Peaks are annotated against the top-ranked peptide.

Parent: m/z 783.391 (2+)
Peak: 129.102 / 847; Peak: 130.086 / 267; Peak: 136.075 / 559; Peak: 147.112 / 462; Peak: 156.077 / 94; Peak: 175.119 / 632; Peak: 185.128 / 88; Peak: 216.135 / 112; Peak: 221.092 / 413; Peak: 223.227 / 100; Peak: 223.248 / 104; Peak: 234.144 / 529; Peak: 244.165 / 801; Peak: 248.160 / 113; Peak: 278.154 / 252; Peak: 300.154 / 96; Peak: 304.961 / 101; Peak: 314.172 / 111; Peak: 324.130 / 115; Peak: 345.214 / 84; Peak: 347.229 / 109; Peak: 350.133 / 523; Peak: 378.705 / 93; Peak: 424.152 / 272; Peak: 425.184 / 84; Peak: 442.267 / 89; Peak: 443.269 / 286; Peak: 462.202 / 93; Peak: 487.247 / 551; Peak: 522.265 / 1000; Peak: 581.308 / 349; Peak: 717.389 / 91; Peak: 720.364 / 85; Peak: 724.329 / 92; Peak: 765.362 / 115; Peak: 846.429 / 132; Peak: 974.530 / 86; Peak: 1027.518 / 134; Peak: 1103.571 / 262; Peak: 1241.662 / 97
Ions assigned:
y1+ +K: 147.112
y2+ +S: 234.144
y3+ +L: 347.229
y6+ +NQQ: 717.389
y7+ +E: 846.429
y8+ +K: 974.530
y9+ +E: 1103.571
b2+ +YG: 221.092
b3+ +E: 350.133
b6+ +LEK: 720.364
y1-H2O+: 129.102
y1-NH3+: 130.086
y2-H2O+: 216.135
internal GEL: 300.154
imm. Y: 136.075
Rank 1: YGELEKENQQLSK
Certainty: 99%
Mods: none; Formula: C67H108N18O25; Monoisotopic mass: 1564.7733 Da; Intensity explained: 44%; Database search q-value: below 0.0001; From protein: Protein Daple (Ccdc88c, Q6VGS5); Protein's organism: Mus musculus; Observed mass: 1564.767 Da; Stretches of unproven order: Y1-G2, N8-Q10

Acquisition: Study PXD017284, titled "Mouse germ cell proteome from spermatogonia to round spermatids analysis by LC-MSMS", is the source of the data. Sample from Mus musculus. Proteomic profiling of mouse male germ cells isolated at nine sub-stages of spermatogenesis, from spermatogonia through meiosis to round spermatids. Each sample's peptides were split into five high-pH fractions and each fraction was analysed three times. Conditions of this sample: material: male germ cells; time: round spermatids; fraction: fraction 1. Proteolysis: trypsin. Tandem mass spectra were obtained on Q Exactive HF by means of HCD fragmentation.